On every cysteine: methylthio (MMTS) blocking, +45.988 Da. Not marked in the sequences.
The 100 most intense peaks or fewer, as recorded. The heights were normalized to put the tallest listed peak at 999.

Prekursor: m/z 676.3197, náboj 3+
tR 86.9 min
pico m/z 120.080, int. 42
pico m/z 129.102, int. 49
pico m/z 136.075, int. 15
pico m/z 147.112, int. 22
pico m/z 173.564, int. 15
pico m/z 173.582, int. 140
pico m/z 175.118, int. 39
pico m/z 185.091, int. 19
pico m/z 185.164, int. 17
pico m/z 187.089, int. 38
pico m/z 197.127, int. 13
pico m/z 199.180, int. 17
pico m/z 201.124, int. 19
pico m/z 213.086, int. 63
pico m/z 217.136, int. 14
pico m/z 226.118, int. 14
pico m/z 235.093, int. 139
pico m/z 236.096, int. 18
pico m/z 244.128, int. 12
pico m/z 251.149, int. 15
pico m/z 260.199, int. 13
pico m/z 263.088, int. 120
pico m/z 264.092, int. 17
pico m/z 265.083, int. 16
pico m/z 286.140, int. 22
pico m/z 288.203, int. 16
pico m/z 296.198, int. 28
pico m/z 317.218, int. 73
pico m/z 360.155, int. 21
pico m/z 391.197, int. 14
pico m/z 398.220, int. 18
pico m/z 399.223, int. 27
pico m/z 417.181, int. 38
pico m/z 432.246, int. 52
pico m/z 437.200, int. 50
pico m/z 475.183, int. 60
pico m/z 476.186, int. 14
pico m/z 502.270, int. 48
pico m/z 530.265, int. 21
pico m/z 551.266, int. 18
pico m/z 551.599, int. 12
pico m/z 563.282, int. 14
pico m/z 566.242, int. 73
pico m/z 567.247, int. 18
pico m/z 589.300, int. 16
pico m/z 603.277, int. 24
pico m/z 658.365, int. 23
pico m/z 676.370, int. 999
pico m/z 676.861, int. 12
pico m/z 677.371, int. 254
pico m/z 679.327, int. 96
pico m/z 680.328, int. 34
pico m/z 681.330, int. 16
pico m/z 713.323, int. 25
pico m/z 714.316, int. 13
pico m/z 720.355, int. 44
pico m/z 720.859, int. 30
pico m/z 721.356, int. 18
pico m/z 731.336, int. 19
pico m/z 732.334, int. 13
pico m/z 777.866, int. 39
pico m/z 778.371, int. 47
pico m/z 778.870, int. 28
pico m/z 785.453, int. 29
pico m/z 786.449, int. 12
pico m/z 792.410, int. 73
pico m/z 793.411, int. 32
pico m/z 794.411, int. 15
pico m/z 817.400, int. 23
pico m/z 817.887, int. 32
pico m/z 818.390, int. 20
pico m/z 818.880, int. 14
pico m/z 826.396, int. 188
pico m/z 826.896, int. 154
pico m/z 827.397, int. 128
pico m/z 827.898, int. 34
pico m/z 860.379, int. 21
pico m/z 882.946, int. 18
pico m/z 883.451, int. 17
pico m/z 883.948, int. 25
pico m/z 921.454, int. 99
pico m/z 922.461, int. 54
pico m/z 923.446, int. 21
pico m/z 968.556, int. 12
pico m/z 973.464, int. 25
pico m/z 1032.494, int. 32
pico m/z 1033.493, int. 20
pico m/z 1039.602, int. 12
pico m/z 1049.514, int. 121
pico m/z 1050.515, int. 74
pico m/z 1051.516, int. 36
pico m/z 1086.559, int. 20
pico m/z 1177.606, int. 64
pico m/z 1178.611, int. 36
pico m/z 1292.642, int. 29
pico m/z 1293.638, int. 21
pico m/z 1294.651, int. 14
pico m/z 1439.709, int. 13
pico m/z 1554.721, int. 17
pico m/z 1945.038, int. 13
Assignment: LCLPDFDKQELLECIR (very strong, 99%)
Monoisotopic mass: 2025.9396 Da; Error: -1.1 ppm; Neutral mass: 2025.937 Da; Order not fixed by the main ion series: L1-C2
Fragment ions: 175.118 y1; 288.203 y2; 437.200 y3; 566.242 y4; 679.327 y5; 792.410 y6; 921.454 y7; 1049.514 y8; 1177.606 y9; 1292.642 y10; 1439.709 y11; 720.355 y11++; 1554.721 y12; 777.866 y12++; 826.396 y13++; 551.266 y13+++; 263.088 b2; 1032.494 y8-NH3; 817.887 y13-NH3++; 235.093 a2; 185.091 internal-PD-CO; 213.086 internal-PD; 244.128 internal-DK; 360.155 internal-PDF; 391.197 internal-FDK; 475.183 internal-PDFD; 603.277 internal-PDFDK; 731.336 internal-PDFDKQ; 120.080 F immonium; 236.096 a2 isotope; 264.092 b2 isotope; 476.186 internal-PDFD isotope; 551.599 y13+++ isotope; 567.247 y4 isotope; 680.328 y5 isotope; 681.330 y5 2nd isotope; 720.859 y11++ isotope; 721.356 y11++ 2nd isotope; 732.334 internal-PDFDKQ isotope; 778.371 y12++ isotope; 778.870 y12++ 2nd isotope; 793.411 y6 isotope; 794.411 y6 2nd isotope; 818.390 y13-NH3++ isotope; 826.896 y13++ isotope; 827.397 y13++ 2nd isotope; 827.898 y13++ 3rd isotope; 922.461 y7 isotope; 1033.493 y8-NH3 isotope; 1050.515 y8 isotope; 1051.516 y8 2nd isotope; 1178.611 y9 isotope; 1293.638 y10 isotope; 1294.651 y10 2nd isotope

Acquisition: Sample: Mus musculus. Sample details: material: lacrimal gland; strain: BALB/c; health: healthy control; time: 38 weeks of age; extract: urea lysate, S-Trap tryptic digest. For digestion, trypsin was used. Fragmentation was carried out by HCD, with Orbitrap Fusion ETD as the instrument.